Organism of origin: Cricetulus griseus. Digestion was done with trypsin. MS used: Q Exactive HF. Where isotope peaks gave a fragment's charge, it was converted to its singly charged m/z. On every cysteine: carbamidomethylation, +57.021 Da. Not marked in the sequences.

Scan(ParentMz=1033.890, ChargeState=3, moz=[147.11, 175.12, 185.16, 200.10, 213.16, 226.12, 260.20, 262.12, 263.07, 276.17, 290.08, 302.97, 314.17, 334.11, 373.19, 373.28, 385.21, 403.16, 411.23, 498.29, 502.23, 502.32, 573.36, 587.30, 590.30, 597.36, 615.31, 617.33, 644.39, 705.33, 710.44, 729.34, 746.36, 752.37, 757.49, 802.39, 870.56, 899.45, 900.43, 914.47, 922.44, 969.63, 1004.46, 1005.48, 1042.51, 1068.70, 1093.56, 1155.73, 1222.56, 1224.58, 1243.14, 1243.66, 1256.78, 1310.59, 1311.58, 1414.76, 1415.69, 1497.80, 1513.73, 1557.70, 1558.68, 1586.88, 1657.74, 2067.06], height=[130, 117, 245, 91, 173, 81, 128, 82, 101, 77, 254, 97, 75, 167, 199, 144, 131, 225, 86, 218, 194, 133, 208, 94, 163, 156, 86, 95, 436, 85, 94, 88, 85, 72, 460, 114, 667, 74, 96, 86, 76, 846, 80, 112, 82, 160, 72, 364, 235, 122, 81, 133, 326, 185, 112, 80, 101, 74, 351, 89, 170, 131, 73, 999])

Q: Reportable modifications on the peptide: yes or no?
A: Modifications to report: none.

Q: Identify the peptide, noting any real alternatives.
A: VLCELADLQDKEVGDGTTSVVIIAAELLK
Confidence in the match: secure

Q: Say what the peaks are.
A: 147.11 y(1) | 185.16 a(2) | 213.16 b(2) | 260.20 y(2) | 290.08 internal-CE | 314.17 internal-ELA | 373.19 b(3) | 373.28 y(3) | 385.21 internal-IAAE | 403.16 internal-LCE | 502.23 b(4) | 502.32 y(4) | 573.36 y(5) | 615.31 b(5) | 644.39 y(6) | 757.49 y(7) | 870.56 y(8) | 914.47 b(8) | 922.44 b(17)^2+ | 969.63 y(9) | 1042.51 b(9) | 1068.70 y(10) | 1155.73 y(11) | 1256.78 y(12) | 1586.88 y(16)

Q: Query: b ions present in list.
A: b2, b3, b4, b5, b8, b9 and b17.

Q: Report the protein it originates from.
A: T-complex protein 1 subunit alpha (TCP1, P18279), residues 74 to 102.